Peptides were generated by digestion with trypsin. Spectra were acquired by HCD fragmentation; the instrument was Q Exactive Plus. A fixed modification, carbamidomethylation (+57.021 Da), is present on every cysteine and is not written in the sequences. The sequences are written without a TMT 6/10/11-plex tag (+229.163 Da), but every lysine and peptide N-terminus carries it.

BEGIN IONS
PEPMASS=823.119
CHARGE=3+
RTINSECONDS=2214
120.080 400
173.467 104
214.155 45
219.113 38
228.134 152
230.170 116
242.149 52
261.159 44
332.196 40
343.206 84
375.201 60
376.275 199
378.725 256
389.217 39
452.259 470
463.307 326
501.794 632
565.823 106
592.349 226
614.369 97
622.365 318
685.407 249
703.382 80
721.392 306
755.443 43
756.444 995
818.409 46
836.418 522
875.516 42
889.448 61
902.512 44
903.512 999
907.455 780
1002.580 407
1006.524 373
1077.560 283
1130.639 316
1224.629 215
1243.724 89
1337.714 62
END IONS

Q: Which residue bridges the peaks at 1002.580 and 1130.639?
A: The separation is 128.059, consistent with glutamine (Q) at residue mass 128.059.

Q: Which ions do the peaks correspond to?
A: 376.28: y1 +K, 463.31: y2 +S, 592.35: y3 +E, 721.39: y4 +E, 836.42: y5 +D, 907.46: y6 +A, 1006.52: y7 +V, 1077.56: y8 +A, 1224.63: y9 +F, 1337.71: y10 +L, 614.37: b4, 685.41: b5 +A, 756.44: b6 +A, 903.51: b7 +F, 1002.58: b8 +V, 1130.64: b9 +Q, 1243.72: b10 +L, 703.38: y4-H2O, 818.41: y5-H2O, 889.45: y6-H2O, 875.52: a7, 214.16: internal QL-CO, 219.11: internal AF, 228.13: internal VQ, 242.15: internal QL, 261.16: internal LF, 332.20: internal LFA, 375.20: internal FVQ, 389.22: internal QLF, 120.08: imm F, 230.17: whole tag

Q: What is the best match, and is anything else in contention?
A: LAAEAAFVQLFAVADEESK
Probability correct: 99%

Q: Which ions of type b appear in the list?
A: b4, b5, b6, b7, b8, b9 and b10.

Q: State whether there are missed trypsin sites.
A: No missed cleavages.